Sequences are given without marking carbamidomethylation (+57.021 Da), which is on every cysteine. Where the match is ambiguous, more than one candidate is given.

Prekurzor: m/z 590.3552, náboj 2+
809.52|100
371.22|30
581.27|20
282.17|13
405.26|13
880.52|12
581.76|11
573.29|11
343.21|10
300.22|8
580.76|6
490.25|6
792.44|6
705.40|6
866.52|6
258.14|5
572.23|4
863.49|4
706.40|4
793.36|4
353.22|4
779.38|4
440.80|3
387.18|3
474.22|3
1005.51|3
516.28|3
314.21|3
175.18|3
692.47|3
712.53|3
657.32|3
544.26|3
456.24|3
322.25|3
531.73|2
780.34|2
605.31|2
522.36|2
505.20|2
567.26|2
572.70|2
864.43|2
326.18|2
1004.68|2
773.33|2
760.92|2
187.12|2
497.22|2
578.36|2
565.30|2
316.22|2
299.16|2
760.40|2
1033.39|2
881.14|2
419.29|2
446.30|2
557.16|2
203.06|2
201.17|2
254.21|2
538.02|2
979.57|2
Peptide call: LSVAPPVQQIK
Posterior probability: 0.99
Molecular formula: C54H94N14O15; Theoretical neutral mass: 1178.7023 Da; Backbone bonds with an ion: 6 of 10; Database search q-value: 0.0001; From protein: K Homology domain-containing protein (AB1Y20_010842, A0AB34IPN5); Location: 188-198; Observed mass: 1178.696 Da; Order not shown by the fragments: L1-S2, Q8-K11
Assigned peaks:
201.17 b2
282.17 b3-H2O
300.22 b3
343.21 a4
353.22 b4-H2O
371.22 b4
405.26 y7++
440.80 y8++
490.25 y9++
516.28 y4
565.30 b6
581.27 precursor-H2O++
712.53 y6
809.52 y7
863.49 y8-NH3
864.43 y8-NH3 M+1
880.52 y8

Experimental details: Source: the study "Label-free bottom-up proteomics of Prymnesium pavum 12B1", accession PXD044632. The analysed material came from Prymnesium parvum. Enzyme: trypsin. Data were collected with CID fragmentation on Orbitrap Fusion. Fragments were measured at unit resolution, so match them within 0.5 m/z.